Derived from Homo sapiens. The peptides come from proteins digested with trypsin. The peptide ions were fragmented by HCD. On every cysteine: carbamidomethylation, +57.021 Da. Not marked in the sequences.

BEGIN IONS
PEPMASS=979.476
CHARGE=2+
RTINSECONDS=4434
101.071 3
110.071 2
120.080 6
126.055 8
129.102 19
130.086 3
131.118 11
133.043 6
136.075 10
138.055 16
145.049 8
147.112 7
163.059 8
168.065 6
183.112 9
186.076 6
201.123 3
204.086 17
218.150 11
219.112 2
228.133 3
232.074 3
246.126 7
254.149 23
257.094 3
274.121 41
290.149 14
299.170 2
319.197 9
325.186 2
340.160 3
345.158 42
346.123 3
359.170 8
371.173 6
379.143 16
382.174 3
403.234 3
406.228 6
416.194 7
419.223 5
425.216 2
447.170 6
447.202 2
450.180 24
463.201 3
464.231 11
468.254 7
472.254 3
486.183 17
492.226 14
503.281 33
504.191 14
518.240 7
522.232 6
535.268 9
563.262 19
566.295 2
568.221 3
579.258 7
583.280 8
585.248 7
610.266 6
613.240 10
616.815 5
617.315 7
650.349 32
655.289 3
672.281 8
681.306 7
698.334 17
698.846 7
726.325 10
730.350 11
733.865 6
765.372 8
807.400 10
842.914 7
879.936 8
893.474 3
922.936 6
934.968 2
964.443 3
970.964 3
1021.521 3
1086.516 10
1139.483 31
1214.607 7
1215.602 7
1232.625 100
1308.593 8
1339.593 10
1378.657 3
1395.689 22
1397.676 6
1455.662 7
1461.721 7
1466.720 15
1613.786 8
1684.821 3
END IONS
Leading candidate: LCAFAYPNQKDFPSTAK
Assignment confidence: 99%
Modified residues: only the fixed ones | Formula: C89H132N22O26S | Matched intensity: 65% | Bond coverage: 15 of 16 | Protein: Developmental pluripotency-associated protein 4 (DPPA4, Q7L190) | Residues: 121-137 | Taxon: Homo sapiens | Order taken from the database: P7-N8
Ions assigned: 101.07 = immonium Q | 120.08 = immonium F | 129.10 = y1-H2O | 130.09 = y1-NH3 | 133.04 = immonium C(cam) | 136.08 = immonium Y | 147.11 = y1 | 201.12 = y2-NH3 | 218.15 = y2 | 219.11 = AF internal | 232.07 = CA internal | 246.13 = a2 | 274.12 = b2 | 290.15 = AFA internal | 319.20 = y3 | 340.16 = PNQ internal | 345.16 = b3 | 379.14 = CAF internal | 382.17 = FAY internal | 406.23 = y4 | 450.18 = CAFA internal | 464.23 = a4 | 468.25 = PNQK internal | 492.23 = b4 | 503.28 = y5 | 535.27 = a5 | 563.26 = b5 | 583.28 = PNQKD internal | 616.82 = y11++ | 617.32 = y11++ isotope | 650.35 = y6 | 698.33 = a6 | 726.33 = b6 | 730.35 = PNQKDF internal | 733.87 = y13++ | 765.37 = y7 | 807.40 = y14++ | 842.91 = y15++ | 893.47 = y8 | 922.94 = y16++ | 970.96 = precursor-NH3++ | 1021.52 = y9 | 1214.61 = y11-H2O | 1215.60 = y11-NH3 | 1232.63 = y11 | 1308.59 = b11 | 1378.66 = y12-NH3 | 1395.69 = y12 | 1455.66 = b12 | 1466.72 = y13 | 1613.79 = y14 | 1684.82 = y15